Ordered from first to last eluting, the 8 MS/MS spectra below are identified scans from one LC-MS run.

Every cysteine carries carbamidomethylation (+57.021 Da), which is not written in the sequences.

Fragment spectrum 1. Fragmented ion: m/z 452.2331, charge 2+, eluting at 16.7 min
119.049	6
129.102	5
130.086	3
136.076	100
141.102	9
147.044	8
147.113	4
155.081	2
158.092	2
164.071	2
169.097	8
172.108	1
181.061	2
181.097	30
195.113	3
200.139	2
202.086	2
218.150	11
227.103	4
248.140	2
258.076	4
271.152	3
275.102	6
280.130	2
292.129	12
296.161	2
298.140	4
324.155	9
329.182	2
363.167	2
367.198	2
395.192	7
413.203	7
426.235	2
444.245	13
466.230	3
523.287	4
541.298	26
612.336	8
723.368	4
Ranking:
1. YQAPPEAK (prob. 99%)
PTMs: none
Precursor mass error: +2.1 ppm
Measured neutral mass: 902.452 Da
Stretches of unproven order: Y1-Q2, P5-E6
Matched peaks: 136.08 -> immonium Y, 541.30 -> y5, 444.25 -> y4, 292.13 -> b2, 218.15 -> y2, 324.16 -> internal-PPE, 141.10 -> internal-AP-28, 612.34 -> y6, 169.10 -> internal-AP, 395.19 -> internal-APPE, 275.10 -> b2-17, 129.10 -> y1-18, 147.11 -> y1, 523.29 -> y5-18, 298.14 -> internal-PEA, 227.10 -> internal-PE, 723.37 -> y7-17, 195.11 -> internal-PP, 271.15 -> y5^2, 130.09 -> y1-17, 329.18 -> y3-18, 363.17 -> b3, 280.13 -> internal-PEA-18, 426.24 -> y4-18, 200.14 -> y2-18

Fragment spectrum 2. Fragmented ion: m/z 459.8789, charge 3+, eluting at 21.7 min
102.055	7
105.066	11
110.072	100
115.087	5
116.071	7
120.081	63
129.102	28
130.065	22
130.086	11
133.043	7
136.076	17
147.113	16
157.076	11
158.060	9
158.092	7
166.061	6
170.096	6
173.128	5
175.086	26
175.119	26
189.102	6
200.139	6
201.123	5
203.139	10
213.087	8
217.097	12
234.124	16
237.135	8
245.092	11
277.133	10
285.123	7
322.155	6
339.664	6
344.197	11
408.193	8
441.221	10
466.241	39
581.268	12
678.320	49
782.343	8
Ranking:
1. NFSDVHPDYGAR (prob. 90%)
PTMs: none
Precursor mass error: +2.9 ppm
Measured neutral mass: 1376.615 Da
Stretches of unproven order: N1-V5, Y9-A11
Matched peaks: 110.07 -> immonium H, 120.08 -> immonium F, 678.32 -> y6, 466.24 -> y4, 175.12 -> y1, 136.08 -> immonium Y, 234.12 -> a2, 581.27 -> y5, 245.09 -> b2-17, 237.14 -> internal-VH, 408.19 -> y7^2, 213.09 -> internal-PD, 158.09 -> y1-17, 339.66 -> y6^2

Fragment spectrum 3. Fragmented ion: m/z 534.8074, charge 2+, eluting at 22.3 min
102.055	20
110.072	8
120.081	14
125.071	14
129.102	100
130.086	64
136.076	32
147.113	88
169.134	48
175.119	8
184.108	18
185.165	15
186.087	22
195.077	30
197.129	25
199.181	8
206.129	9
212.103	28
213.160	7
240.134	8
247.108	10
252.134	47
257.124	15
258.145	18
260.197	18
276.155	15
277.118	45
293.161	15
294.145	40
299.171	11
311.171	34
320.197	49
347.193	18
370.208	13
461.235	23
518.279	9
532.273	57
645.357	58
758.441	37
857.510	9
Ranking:
1. NPVILANAEK (prob. 99%)
PTMs: none
Precursor mass error: +2.6 ppm
Measured neutral mass: 1067.600 Da
Stretches of unproven order: N1-P2
Matched peaks: 129.10 -> y1-18, 147.11 -> y1, 130.09 -> y1-17, 645.36 -> y6, 532.27 -> y5, 169.13 -> internal-PV-28, 294.15 -> b3-17, 758.44 -> y7, 311.17 -> b3, 195.08 -> b2-17, 212.10 -> b2, 197.13 -> internal-PV, 461.24 -> y4, 186.09 -> internal-AN, 102.06 -> immonium E, 184.11 -> a2, 347.19 -> y3, 258.15 -> y2-18, 257.12 -> internal-ANA, 276.16 -> y2, 293.16 -> b3-18, 185.17 -> internal-VI-28, 370.21 -> internal-LANA, 299.17 -> internal-LAN, 857.51 -> y8, 213.16 -> internal-VI

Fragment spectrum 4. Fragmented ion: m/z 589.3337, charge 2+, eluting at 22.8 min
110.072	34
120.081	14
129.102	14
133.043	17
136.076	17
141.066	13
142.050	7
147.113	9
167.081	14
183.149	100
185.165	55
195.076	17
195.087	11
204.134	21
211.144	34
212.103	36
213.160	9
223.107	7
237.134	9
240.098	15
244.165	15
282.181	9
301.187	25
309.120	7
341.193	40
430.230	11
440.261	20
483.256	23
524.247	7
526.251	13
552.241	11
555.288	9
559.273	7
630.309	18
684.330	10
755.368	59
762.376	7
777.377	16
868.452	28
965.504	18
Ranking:
1. LVPLAEDVHGK (prob. 99%)
PTMs: none
Precursor mass error: +2.2 ppm
Measured neutral mass: 1176.653 Da
Stretches of unproven order: L1-V2
Matched peaks: 183.15 -> internal-PL-28, 755.37 -> y7, 185.17 -> a2, 341.19 -> y3, 211.14 -> internal-PL, 110.07 -> immonium H, 868.45 -> y8, 483.26 -> y9^2, 204.13 -> y2, 440.26 -> y4, 965.50 -> y9, 129.10 -> y1-18, 526.25 -> internal-PLAED, 195.09 -> internal-HG, 684.33 -> y6, 213.16 -> b2, 555.29 -> y5, 147.11 -> y1, 282.18 -> internal-PLA, 237.13 -> internal-VH

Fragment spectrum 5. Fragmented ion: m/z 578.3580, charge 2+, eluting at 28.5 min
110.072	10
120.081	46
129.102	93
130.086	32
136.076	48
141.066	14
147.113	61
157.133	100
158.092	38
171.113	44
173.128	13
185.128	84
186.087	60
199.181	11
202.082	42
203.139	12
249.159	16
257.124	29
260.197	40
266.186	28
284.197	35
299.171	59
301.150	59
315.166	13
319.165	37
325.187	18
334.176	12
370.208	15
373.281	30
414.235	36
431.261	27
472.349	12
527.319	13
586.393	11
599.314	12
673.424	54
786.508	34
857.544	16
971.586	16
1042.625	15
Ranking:
1. IANALSNVLLK (prob. 99%)
PTMs: none
Precursor mass error: -0.7 ppm
Measured neutral mass: 1154.701 Da
Stretches of unproven order: none
Matched peaks: 157.13 -> a2, 129.10 -> y1-18, 185.13 -> b2, 147.11 -> y1, 186.09 -> internal-AN, 299.17 -> b3, 301.15 -> internal-SNV, 673.42 -> y6, 202.08 -> internal-SN, 260.20 -> y2, 158.09 -> internal-AN-28, 414.24 -> internal-LSNV, 786.51 -> y7, 130.09 -> y1-17, 373.28 -> y3, 257.12 -> internal-ANA, 971.59 -> y9, 857.54 -> y8, 1042.63 -> y10, 370.21 -> b4, 315.17 -> internal-LSN, 472.35 -> y4, 586.39 -> y5

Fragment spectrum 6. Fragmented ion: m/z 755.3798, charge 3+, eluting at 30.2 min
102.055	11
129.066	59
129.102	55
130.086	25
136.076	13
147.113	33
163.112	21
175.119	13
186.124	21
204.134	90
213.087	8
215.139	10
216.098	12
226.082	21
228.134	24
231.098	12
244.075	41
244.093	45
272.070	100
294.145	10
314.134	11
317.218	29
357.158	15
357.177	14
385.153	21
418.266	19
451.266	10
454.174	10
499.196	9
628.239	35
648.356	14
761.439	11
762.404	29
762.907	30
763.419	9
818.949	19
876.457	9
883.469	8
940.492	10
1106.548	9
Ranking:
1. [Gln->pyro-Glu]-QCINEISAGDRYIITETLGK (prob. 99%)
PTMs: cyclisation to pyroglutamate on the N-terminus
Precursor mass error: +0.9 ppm
Measured neutral mass: 2263.118 Da
Stretches of unproven order: Q1-C2, S7-I13, T15-E16
Matched peaks: 272.07 -> b2, 204.13 -> y2, 129.07 -> internal-AG, 129.10 -> y1-18, 244.09 -> internal-NE, 244.08 -> a2, 628.24 -> b5, 147.11 -> y1, 762.91 -> y14^2 iso1, 762.40 -> y14^2, 317.22 -> y3, 130.09 -> y1-17, 228.13 -> internal-IN, 385.15 -> b3, 226.08 -> internal-NE-18, 186.12 -> y2-18, 818.95 -> y15^2, 418.27 -> y4, 357.16 -> a3, 357.18 -> internal-INE, 648.36 -> y6, 136.08 -> immonium Y, 231.10 -> internal-TE, 216.10 -> internal-SAG, 102.06 -> immonium E, 761.44 -> y7, 215.14 -> internal-IT, 940.49 -> y17^2, 499.20 -> b4, 213.09 -> internal-TE-18, 883.47 -> y16^2

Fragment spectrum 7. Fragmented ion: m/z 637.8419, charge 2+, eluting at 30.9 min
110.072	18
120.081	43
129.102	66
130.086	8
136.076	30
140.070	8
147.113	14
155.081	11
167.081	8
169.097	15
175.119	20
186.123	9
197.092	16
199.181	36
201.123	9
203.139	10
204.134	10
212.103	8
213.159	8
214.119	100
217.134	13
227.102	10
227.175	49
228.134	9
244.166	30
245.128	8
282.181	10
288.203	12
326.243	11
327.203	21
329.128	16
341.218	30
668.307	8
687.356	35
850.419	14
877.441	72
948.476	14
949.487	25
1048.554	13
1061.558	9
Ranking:
1. VNLAPFSEELR (prob. 99%)
PTMs: none
Precursor mass error: +2.0 ppm
Measured neutral mass: 1273.669 Da
Stretches of unproven order: V1-N2, P5-E9
Matched peaks: 214.12 -> b2, 877.44 -> y7, 120.08 -> immonium F, 327.20 -> b3, 175.12 -> y1, 197.09 -> b2-17, 948.48 -> y8, 288.20 -> y2, 282.18 -> internal-LAP, 1061.56 -> y9, 186.12 -> a2
Probably co-isolated: LLVVYPWTQR/2 at m/z 637.87, with 227.18 -> b2, 326.24 -> b3, 687.36 -> y5, 850.42 -> y6, 949.49 -> y7, 1048.55 -> y8

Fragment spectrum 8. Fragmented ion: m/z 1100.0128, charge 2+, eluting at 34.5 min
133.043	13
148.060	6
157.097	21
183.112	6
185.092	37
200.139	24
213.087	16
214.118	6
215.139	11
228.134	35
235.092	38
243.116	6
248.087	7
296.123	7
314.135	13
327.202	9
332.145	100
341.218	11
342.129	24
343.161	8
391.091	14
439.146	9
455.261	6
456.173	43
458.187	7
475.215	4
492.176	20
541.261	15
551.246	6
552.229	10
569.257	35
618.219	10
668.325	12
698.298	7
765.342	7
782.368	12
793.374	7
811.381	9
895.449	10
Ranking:
1. EIPDENIVNIINIDDCPSE (prob. 85%)
2. something unlisted (prob. 15%)
PTMs: only the fixed ones
Precursor mass error: +2.8 ppm
Measured neutral mass: 2198.011 Da
Stretches of unproven order: E1-N6, V8-D15
Matched peaks: 332.15 -> y3, 456.17 -> internal-PDEN, 235.09 -> y2, 569.26 -> internal-PDENI, 342.13 -> internal-PDE, 492.18 -> y4, 391.09 -> internal-DDC, 133.04 -> immonium C(cam), 314.14 -> y3-18, 668.33 -> internal-PDENIV, 215.14 -> a2, 341.22 -> internal-NII, 811.38 -> b7, 327.20 -> internal-NIV, 343.16 -> internal-NID, 793.37 -> b7-18, 698.30 -> b6, 458.19 -> internal-NIDD, 148.06 -> y1, 455.26 -> internal-NIIN

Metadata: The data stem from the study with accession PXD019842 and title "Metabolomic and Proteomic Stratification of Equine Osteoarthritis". Sample species: Equus caballus. Recorded for this sample: material: synovial fluid; extract: ProteoMiner depleted. Protein cleavage by trypsin. Measured on Q Exactive.